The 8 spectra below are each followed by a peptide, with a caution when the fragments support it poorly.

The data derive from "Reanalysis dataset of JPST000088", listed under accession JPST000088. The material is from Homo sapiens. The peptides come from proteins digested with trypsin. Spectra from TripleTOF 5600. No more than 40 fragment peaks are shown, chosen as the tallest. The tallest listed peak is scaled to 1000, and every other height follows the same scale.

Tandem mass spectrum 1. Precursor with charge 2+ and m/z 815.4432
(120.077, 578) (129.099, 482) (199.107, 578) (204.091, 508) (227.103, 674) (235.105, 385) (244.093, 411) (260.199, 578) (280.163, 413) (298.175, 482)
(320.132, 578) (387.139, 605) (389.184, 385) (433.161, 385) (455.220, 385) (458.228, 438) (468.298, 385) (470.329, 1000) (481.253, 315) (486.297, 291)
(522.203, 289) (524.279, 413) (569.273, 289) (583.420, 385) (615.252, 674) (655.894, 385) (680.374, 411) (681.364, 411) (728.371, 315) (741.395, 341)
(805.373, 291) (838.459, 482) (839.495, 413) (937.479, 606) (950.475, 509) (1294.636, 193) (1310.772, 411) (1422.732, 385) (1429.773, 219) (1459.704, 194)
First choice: unknown

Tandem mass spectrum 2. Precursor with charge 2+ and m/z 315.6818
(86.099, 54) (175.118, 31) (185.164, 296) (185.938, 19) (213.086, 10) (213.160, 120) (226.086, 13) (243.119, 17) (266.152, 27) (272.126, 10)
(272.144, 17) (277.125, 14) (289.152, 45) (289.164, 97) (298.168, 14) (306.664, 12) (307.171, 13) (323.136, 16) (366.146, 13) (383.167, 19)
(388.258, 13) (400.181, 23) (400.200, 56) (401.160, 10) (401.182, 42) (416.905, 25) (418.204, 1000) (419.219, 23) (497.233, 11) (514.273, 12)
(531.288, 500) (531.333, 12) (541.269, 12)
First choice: unknown

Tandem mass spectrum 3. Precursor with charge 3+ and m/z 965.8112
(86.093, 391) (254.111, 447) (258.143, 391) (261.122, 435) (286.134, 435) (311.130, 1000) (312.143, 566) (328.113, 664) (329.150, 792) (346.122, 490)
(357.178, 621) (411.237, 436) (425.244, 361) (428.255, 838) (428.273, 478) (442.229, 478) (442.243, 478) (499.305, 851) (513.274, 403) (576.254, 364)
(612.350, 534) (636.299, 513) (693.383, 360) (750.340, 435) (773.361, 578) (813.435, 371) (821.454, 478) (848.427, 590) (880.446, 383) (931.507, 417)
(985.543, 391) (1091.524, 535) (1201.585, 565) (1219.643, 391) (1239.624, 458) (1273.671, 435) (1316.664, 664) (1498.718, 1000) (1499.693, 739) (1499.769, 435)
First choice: DTEIFYQFTSFLSPGIIYHC(+57.02)DLTK
Match probability: 0.60
Explained peaks: b3-H2O 328.113, b3 346.122, y5 636.299, y6 773.361, y10-H2O 1201.585, y11 1316.664, y13-NH3 1499.769

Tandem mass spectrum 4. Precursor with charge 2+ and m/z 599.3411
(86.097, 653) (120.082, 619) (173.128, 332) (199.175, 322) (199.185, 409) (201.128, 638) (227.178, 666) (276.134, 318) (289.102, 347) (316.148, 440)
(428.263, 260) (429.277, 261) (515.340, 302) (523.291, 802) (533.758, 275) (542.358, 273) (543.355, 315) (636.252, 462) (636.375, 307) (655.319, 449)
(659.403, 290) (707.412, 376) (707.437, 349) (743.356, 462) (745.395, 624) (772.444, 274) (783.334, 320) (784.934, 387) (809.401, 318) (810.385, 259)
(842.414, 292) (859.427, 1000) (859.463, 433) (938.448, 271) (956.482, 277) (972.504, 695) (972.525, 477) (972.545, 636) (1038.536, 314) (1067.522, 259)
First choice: no confident match

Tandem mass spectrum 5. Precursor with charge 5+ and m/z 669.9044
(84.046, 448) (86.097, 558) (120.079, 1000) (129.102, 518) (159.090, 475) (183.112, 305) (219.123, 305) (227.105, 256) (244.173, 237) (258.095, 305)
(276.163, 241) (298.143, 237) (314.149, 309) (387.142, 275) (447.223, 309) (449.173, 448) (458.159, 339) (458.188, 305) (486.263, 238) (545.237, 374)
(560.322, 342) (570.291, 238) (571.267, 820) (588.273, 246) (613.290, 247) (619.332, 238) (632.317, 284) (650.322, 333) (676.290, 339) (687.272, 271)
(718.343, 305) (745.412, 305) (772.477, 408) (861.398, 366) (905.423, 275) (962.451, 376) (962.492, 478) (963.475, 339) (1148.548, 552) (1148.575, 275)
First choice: no reliable match

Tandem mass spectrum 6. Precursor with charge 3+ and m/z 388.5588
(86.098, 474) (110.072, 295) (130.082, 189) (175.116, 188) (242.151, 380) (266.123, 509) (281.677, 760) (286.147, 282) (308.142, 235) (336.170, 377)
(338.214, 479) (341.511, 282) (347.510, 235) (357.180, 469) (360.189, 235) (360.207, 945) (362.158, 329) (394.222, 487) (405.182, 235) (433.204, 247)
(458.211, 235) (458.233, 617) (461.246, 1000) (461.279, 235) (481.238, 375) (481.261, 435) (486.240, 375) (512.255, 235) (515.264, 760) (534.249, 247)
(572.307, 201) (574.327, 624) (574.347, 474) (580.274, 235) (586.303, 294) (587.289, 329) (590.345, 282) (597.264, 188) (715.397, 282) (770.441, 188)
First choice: HQKPVLTGQR
Match probability: 0.85
Explained peaks: Imm-L/I 86.098, Imm-H 110.072, y1 175.116, b2 266.123, y2-NH3 286.147, b3 394.222, y4 461.246, y5 574.327, b5 590.345, y7 770.441

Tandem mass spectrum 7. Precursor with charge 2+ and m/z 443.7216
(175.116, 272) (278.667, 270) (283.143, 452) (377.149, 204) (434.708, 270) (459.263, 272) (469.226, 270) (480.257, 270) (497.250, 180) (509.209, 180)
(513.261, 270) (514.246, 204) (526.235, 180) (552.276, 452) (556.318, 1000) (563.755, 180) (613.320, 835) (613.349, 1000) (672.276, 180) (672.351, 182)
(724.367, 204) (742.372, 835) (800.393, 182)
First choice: GSEGPQGVR
Match probability: 0.90
Explained peaks: y1 175.116, y5²⁺ 278.667, precursor-H2O²⁺ 434.708, y4 459.263, y5 556.318, y6 613.349, y7-H2O 724.367, y7 742.372

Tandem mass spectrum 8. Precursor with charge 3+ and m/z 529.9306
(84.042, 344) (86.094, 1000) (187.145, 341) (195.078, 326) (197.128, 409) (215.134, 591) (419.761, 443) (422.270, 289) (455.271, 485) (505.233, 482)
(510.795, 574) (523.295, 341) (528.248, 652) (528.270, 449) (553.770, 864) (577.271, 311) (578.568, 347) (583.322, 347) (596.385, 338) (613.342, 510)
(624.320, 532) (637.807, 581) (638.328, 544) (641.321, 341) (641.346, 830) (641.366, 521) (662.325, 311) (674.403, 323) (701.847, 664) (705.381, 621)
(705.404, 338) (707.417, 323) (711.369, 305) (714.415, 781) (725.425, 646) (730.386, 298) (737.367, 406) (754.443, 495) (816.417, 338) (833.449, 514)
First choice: unidentified